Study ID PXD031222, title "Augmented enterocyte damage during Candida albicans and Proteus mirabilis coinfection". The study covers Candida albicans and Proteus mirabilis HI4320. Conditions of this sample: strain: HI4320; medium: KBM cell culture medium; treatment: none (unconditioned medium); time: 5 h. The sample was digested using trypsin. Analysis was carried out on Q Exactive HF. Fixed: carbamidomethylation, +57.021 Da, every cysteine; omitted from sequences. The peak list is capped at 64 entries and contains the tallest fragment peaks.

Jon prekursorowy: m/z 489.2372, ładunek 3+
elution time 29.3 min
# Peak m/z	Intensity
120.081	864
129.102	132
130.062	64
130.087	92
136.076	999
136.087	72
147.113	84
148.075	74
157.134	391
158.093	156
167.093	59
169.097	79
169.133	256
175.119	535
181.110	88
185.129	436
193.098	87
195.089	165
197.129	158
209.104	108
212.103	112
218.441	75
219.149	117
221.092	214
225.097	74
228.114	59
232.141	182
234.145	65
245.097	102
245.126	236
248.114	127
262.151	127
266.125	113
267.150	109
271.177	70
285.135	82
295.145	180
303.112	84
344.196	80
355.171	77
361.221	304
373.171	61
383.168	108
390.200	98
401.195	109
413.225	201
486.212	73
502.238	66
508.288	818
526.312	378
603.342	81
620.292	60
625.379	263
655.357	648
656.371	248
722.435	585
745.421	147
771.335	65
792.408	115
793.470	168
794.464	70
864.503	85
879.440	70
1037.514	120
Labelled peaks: 120.081 is immonium F, 136.076 is immonium Y, 158.093 is y1-NH3+, 167.093 is HG-CO internal, 175.119 is y1+, 181.110 is y3++, 193.098 is a2+, 195.089 is HG internal, 209.104 is AH internal, 221.092 is b2+, 225.097 is SH internal, 245.126 is y2-NH3+, 262.151 is y2+, 266.125 is GAH internal, 267.150 is FF-CO internal, 285.135 is HF internal, 295.145 is FF internal, 344.196 is y3-NH3+, 361.221 is y3+, 383.168 is HGTS internal, 486.212 is b5+, 508.288 is y4+, 655.357 is y5+, 792.408 is y6+, 879.440 is y7+, 1037.514 is y9+
Proposed sequence: YGAHGTSHFFVSR [almost certain, 99%]
Intensity explained: 54%
Protein: Acetate kinase (ackA, B4EZD9)
Position in protein: 179-191
Taxon: Proteus mirabilis
Measured neutral mass: 1464.690 Da
Order not shown by the fragments: Y1-G2, A3-H4